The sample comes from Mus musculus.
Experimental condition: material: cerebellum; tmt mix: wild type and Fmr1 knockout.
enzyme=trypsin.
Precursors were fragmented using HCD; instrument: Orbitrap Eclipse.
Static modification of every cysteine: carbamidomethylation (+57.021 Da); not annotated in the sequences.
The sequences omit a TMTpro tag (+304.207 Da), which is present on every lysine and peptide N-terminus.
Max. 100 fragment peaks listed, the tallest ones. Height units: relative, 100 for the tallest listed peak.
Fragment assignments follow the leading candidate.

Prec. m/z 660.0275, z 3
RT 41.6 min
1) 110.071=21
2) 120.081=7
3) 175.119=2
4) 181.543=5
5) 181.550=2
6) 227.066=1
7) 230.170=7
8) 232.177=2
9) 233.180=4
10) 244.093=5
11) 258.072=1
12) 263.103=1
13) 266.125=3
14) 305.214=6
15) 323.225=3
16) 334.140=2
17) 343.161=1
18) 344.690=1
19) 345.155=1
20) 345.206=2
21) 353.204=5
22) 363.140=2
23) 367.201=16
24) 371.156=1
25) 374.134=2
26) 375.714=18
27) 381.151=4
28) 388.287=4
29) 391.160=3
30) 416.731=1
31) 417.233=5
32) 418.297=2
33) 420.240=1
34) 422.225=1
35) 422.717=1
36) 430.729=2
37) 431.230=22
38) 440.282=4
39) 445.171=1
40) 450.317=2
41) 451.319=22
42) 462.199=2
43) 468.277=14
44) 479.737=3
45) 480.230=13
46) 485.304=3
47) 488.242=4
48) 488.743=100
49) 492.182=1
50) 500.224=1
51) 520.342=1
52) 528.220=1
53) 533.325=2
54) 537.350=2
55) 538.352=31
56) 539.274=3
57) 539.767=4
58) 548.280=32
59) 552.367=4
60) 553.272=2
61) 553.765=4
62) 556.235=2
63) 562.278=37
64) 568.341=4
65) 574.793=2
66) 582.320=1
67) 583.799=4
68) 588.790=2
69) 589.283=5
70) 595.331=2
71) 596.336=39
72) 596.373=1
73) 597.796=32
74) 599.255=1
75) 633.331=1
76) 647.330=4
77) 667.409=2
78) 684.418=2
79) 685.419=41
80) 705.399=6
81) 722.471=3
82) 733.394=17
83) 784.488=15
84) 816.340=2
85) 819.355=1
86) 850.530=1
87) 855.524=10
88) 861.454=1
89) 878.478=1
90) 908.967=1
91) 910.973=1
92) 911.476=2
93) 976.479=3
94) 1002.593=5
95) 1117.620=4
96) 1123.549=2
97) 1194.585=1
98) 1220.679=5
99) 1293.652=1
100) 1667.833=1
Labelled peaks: 451.319: y1 +K | 538.352: y2 +S | 685.419: y3 +F | 784.488: y4 +V | 855.524: y5 +A | 1002.593: y6 +F | 1117.620: y7 +D | 468.277: b1 +Y | 596.336: b2 +Q | 733.394: b3 +H | 367.201: b3++ | 861.454: b4 +Q | 431.230: b4++ | 976.479: b5 +D | 488.743: b5++ | 1123.549: b6 +F | 562.278: b6++ | 1194.585: b7 +A | 597.796: b7++ | 1293.652: b8 +V | 647.330: b8++ | 520.342: y2-H2O | 667.409: y3-H2O | 422.225: b4-H2O++ | 422.717: b4-NH3++ | 479.737: b5-H2O++ | 480.230: b5-NH3++ | 553.272: b6-H2O++ | 553.765: b6-NH3++ | 588.790: b7-H2O++ | 589.283: b7-NH3++ | 440.282: a1 | 568.341: a2 | 705.399: a3 | 244.093: int QD | 263.103: int DF | 266.125: int QH | 334.140: int DFA | 381.151: int HQD | 391.160: int QDF | 462.199: int QDFA | 528.220: int HQDF | 110.071: immonium H | 120.081: immonium F | 305.214: tag ion
Match: YQHQDFAVFSK
Posterior probability: 0.99
Chemical formula: C80[13C]14H138N18[15N]4O24; Share of listed intensity explained: 75%; Bond coverage: 10 of 10; Source protein: Quinone oxidoreductase-like protein 2 (Cryzl2, Q3UNZ8); Position in protein: 292-302; Taxon: Mus musculus; Precursor neutral mass: 1977.061 Da